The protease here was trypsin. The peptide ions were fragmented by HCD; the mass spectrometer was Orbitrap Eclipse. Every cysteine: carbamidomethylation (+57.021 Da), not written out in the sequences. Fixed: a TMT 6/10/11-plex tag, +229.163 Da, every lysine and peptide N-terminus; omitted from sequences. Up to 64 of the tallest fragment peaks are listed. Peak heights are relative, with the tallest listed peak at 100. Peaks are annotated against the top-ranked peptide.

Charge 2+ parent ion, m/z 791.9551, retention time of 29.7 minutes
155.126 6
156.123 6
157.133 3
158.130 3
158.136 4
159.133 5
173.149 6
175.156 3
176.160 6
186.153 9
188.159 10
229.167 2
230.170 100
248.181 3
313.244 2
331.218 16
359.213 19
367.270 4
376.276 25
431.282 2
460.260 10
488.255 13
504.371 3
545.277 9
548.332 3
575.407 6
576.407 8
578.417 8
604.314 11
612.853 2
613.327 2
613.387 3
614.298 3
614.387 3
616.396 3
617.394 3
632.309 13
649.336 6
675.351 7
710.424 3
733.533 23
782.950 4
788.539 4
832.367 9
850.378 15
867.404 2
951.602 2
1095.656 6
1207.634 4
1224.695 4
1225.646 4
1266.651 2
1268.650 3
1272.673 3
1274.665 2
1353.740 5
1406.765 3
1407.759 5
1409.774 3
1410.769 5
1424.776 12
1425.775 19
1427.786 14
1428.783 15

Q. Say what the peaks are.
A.
| m/z | ion |
|---|---|
| 376.276 | y1 |
| 733.533 | y2 |
| 951.602 | y3 |
| 1095.656 | y5 |
| 548.332 | y5++ |
| 1224.695 | y6 |
| 612.853 | y6++ |
| 359.213 | b1 |
| 488.255 | b2 |
| 545.277 | b3 |
| 632.309 | b4 |
| 850.378 | b5 |
| 1207.634 | b6 |
| 614.298 | b4-H2O |
| 832.367 | b5-H2O |
| 331.218 | a1 |
| 460.260 | a2 |
| 604.314 | a4 |
| 782.950 | p-H2O++ |
| 230.170 | intact tag |

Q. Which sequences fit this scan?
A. {"EEGSW[Dioxidation]KK": "90%"}

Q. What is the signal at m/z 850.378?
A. m/z 850.378 is due to b5, that is, the first 5 residues (EEGSW), charge 1+.

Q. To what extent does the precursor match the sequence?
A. The mass error is -0.9 ppm, as the calculated m/z is 791.9558.